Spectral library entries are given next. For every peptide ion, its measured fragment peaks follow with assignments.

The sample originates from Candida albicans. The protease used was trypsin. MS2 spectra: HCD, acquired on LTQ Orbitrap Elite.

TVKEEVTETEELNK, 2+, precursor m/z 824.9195
101.072: 4
102.056: 7 (E immonium)
110.072: 5
120.082: 6
129.103: 100 (y1-H2O)
130.087: 7 (y1-NH3)
133.044: 7
136.076: 11
147.114: 19 (y1)
173.130: 39 (a2)
175.120: 7
185.129: 4
201.125: 12 (b2)
213.125: 4
215.140: 4
226.119: 6
231.098: 4
240.136: 9
244.131: 7 (y2-NH3)
249.161: 11
258.146: 5
261.158: 19 (y2)
274.123: 6
277.156: 20
307.145: 39
360.141: 3 (int(ETE))
364.166: 5
369.178: 4
374.242: 9 (y3)
376.167: 4
406.201: 22
420.230: 19
440.253: 4 (b4-H2O)
458.264: 15 (b4)
486.259: 6 (y4-NH3)
503.284: 6 (y4)
519.282: 7
531.267: 4
547.276: 5
549.273: 13
564.237: 3
566.231: 4
569.294: 3 (b5-H2O)
587.304: 8 (b5)
609.327: 3
617.835: 31
686.382: 10 (b6)
695.379: 7
716.356: 6 (y6-NH3)
724.865: 26 (y12++)
733.373: 5 (y6)
806.413: 6
816.418: 3 (precursor-NH3++)
862.422: 5 (y7)
946.450: 4 (y8-NH3)
963.467: 18 (y8)
1062.540: 12 (y9)
1075.475: 4
1132.496: 3
1191.583: 10 (y10)
1234.672: 8
1235.647: 6
1320.629: 18 (y11)
1448.691: 5
How sure: 99%

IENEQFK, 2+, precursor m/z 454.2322
101.072: 25 (Q immonium)
102.056: 14 (E immonium)
104.054: 5
110.072: 3
120.082: 12 (F immonium)
129.067: 3
129.103: 19 (y1-H2O)
130.087: 9 (y1-NH3)
136.076: 10
142.124: 6
143.119: 5
147.114: 16 (y1)
157.134: 29
158.093: 3
175.120: 8
185.129: 6
187.145: 100
199.181: 3
204.136: 5
215.140: 54 (a2)
216.099: 4
226.084: 7
240.099: 4
243.135: 14 (b2)
244.094: 13
258.108: 6
260.108: 3
261.120: 3
290.115: 4
294.183: 20 (y2)
302.148: 4
308.126: 3
314.184: 3
315.168: 5
319.175: 3
332.194: 3
337.116: 3
338.099: 4
355.126: 11 (int(ENE-H2O))
372.154: 18 (int(NEQ))
373.136: 6 (int(ENE))
390.213: 6
404.231: 9 (y3-H2O)
405.216: 13 (y3-NH3)
422.244: 10 (y3)
463.238: 5
483.184: 4
501.197: 4 (int(ENEQ))
516.250: 3
533.275: 4 (y4-H2O)
551.287: 8 (y4)
553.282: 5
592.274: 4
640.310: 5
648.306: 7 (y5-NH3)
665.330: 33 (y5)
679.319: 6
680.332: 4
697.330: 85
703.313: 3
721.324: 7
776.362: 10 (y6-H2O)
777.355: 8
794.372: 38 (y6)
How sure: 99%

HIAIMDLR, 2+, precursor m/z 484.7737
101.072: 7
102.056: 6
110.072: 100 (H immonium)
113.072: 10
120.082: 65
129.103: 24
130.087: 12
131.082: 11
132.081: 6
136.077: 61
138.067: 9
141.067: 16
141.103: 5
143.119: 6
147.114: 19
157.135: 5
158.093: 52 (y1-NH3)
159.077: 31
159.093: 26
159.113: 7
173.130: 7
175.120: 47 (y1)
178.135: 20
181.098: 6
185.129: 6
186.088: 28
187.088: 6
187.145: 5
191.083: 11
197.130: 7
199.182: 14
212.104: 6
215.140: 8
223.110: 5
223.157: 72 (a2)
226.120: 7
230.115: 8
232.142: 9
251.152: 25 (b2)
269.108: 10
271.178: 6 (y2-NH3)
285.158: 11
288.205: 66 (y2)
304.179: 9 (b3-H2O)
322.156: 7
322.190: 8 (b3)
338.184: 7
520.253: 6
524.266: 16
537.280: 14
589.299: 7
619.287: 8
637.349: 12
684.350: 48
717.360: 7
718.396: 48 (y6)
720.393: 8
738.398: 14
783.419: 25
805.368: 6
809.433: 6
831.482: 19 (y7)
864.444: 8
866.455: 9
How sure: 99%

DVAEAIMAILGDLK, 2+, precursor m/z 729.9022
101.072: 25
102.056: 35 (E immonium)
104.054: 18 (M immonium)
110.072: 14
120.082: 100
127.087: 9
129.103: 38 (y1-H2O)
130.087: 21 (y1-NH3)
133.044: 9
136.077: 84
143.118: 9
147.114: 32 (y1)
157.135: 13
159.092: 17
169.098: 13
171.114: 16
173.093: 13
173.130: 13
175.120: 19
183.114: 10
183.151: 15
185.130: 13
185.166: 11
187.109: 67 (a2)
197.130: 8
199.181: 15
200.141: 17
201.088: 43
201.125: 24
211.146: 11
212.104: 8
213.161: 11
215.104: 44 (b2)
215.140: 12
216.099: 11
217.137: 10
227.177: 11
228.136: 13
229.119: 19
235.109: 9
243.135: 9
245.131: 10
249.125: 12
249.161: 11
260.198: 14 (y2)
263.141: 45
272.126: 29 (int(AEA))
286.141: 31 (b3)
292.130: 8
316.173: 11 (int(AIM))
325.189: 9
332.165: 14
339.206: 16
387.207: 10 (int(AIMA))
415.185: 12 (b4)
432.245: 13 (y4)
449.240: 10
486.221: 11 (b5)
545.333: 18 (y5)
596.311: 10
725.351: 11
860.498: 27 (y8)
973.597: 14
1044.619: 11 (y10)
How sure: 99%

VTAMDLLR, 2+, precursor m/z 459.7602
102.056: 5
103.055: 4
104.054: 8 (M immonium)
110.072: 17
111.093: 5
120.082: 84
127.088: 10
128.108: 41
129.103: 9
130.087: 5
132.077: 4
136.076: 7
138.092: 8
143.118: 4
145.098: 18 (int(TA-CO))
147.114: 9
155.082: 5 (int(TA-H2O))
155.119: 9
157.134: 4
158.093: 6 (y1-NH3)
173.093: 12 (int(TA))
173.129: 63 (a2)
175.091: 7
175.120: 36 (y1)
183.114: 36 (b2-H2O)
183.149: 4
185.130: 5
185.166: 30
186.093: 4
197.129: 6
201.124: 28 (b2)
213.161: 9
215.140: 7
229.119: 6 (int(DL))
233.166: 10
235.108: 4
244.167: 4 (a3)
247.075: 4 (int(MD))
249.125: 26
253.094: 10
254.151: 14 (b3-H2O)
261.161: 5
262.141: 6
271.178: 10 (y2-NH3)
277.120: 17
288.204: 7 (y2)
318.114: 15 (int(AMD))
360.160: 4 (int(MDL))
399.201: 20
401.289: 41 (y3)
431.195: 5 (int(AMDL))
499.290: 4 (y4-NH3)
516.317: 28 (y4)
520.253: 6
609.339: 4
647.358: 44 (y5)
666.361: 18
718.395: 100 (y6)
775.417: 4
781.388: 14
801.434: 4 (y7-H2O)
819.443: 57 (y7)
829.428: 5
894.472: 9
How sure: 99%